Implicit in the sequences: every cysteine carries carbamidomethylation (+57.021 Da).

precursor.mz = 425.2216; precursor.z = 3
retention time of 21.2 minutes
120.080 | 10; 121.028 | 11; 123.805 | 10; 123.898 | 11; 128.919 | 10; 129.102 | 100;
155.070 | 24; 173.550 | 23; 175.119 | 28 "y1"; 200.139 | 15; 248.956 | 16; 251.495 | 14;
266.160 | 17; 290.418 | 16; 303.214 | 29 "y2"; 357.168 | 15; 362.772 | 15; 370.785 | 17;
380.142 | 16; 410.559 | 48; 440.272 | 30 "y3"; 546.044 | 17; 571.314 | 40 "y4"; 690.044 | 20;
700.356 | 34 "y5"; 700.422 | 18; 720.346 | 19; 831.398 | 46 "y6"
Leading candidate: SKQVMEMHKR
Confidence: firm, 98%
Mods: none
Molecular formula: C52H92N18O15S2
Theoretical neutral mass: 1272.6431 Da

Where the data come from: Enzyme: trypsin. Mass spectrometer: Orbitrap Fusion.